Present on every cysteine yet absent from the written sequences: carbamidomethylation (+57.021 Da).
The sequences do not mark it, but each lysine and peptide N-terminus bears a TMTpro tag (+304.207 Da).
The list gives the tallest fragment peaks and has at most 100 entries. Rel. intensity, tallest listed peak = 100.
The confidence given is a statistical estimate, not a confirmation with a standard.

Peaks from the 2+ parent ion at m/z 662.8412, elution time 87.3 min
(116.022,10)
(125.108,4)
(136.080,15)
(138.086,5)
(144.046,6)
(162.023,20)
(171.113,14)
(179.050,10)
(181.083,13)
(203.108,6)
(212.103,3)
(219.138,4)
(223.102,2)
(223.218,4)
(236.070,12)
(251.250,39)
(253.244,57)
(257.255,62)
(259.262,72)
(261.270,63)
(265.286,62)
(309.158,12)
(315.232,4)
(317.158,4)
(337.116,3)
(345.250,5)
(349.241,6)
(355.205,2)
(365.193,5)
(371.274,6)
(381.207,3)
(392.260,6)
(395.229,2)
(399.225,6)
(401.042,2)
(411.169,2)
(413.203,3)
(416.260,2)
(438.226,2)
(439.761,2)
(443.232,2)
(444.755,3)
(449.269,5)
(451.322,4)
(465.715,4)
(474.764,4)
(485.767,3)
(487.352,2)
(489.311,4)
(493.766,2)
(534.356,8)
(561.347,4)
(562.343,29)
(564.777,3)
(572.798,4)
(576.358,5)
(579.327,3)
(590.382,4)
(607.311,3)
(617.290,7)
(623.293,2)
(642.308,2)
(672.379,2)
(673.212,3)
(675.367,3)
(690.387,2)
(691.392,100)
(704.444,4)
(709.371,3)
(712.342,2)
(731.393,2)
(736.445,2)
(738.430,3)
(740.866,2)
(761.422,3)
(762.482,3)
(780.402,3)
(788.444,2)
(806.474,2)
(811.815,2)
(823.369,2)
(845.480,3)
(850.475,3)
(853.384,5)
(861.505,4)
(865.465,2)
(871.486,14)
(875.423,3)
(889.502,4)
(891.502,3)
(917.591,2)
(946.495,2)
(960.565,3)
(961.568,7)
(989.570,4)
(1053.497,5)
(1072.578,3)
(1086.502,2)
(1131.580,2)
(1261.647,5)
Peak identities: 179.050: y1, 236.070: y2, 337.116: y3, 449.269: b2, 562.343: b3, 691.392: b4, 788.444: b5, 889.502: b6, 871.486: b6-H2O, 534.356: a3, 399.225: internal-PTVT
Putative IDs:
1. SGLEPTVTGC (prob. 0.99)
Modifications: only the fixed ones | Molecular formula: C49[13C]7H94N12[15N]2O20S | Mass error: +1.0 ppm | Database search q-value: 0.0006 | Observed mass: 1323.668 Da | Order not fixed by the main ion series: S1-G2

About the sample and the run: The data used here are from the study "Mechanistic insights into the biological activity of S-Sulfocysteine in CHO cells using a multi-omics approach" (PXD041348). Sample: Cricetulus griseus. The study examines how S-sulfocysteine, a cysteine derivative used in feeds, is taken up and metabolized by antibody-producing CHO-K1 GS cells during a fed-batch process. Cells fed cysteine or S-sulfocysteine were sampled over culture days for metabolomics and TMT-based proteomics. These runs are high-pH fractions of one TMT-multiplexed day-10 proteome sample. Recorded for this sample: run type: fraction series; strain: CHO-K1 GS; material: cells; extract: tryptic peptides, high pH reversed-phase fraction; fraction: fraction 1. The protease here was trypsin. Data acquired on timsTOF Pro.